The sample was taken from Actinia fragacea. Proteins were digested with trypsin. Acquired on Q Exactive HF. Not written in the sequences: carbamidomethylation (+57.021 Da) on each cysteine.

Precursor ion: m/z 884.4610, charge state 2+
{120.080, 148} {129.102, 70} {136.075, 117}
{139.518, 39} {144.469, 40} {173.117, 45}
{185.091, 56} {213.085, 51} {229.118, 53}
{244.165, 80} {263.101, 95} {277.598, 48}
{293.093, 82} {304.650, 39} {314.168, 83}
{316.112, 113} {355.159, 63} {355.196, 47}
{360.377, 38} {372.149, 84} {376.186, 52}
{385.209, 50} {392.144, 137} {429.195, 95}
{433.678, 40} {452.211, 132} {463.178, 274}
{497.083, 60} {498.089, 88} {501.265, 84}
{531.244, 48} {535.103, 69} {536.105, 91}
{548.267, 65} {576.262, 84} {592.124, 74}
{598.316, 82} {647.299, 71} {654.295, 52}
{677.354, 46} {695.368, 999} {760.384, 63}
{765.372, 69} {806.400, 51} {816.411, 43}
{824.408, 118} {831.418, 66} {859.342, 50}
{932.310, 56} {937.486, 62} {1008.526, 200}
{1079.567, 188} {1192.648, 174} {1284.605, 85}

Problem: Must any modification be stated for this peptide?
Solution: No modification to report.

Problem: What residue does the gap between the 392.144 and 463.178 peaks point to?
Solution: The spacing of 71.034 matches alanine (A), whose residue mass is 71.037.

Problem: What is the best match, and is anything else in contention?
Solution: FDEAILAALEPPEQPK
P(correct): 0.99

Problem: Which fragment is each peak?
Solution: 695.368 -> y6+, 463.178 -> b4+, 1008.526 -> y9+, 1079.567 -> y10+, 1192.648 -> y11+, 120.080 -> imm F, 392.144 -> b3+, 452.211 -> int. PPEQ, 824.408 -> y7+, 316.112 -> int. DEA, 263.101 -> b2+, 429.195 -> int. DEAI, 501.265 -> y4+, 576.262 -> b5+, 314.168 -> int. EAI, 598.316 -> y5+, 244.165 -> y2+, 129.102 -> y1-H2O+, 831.418 -> b8+, 548.267 -> a5+, 760.384 -> b7+, 355.159 -> int. PEQ, 937.486 -> y8+, 806.400 -> y7-H2O+, 385.209 -> int. AALE, 355.196 -> y3-NH3+, 677.354 -> y6-H2O+

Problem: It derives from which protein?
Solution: Cdc42 homolog (LOC116303859, A0A6P8IQH7, Actinia tenebrosa), residues 169 to 184.

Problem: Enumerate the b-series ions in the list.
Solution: b2, b3, b4, b5, b7 and b8.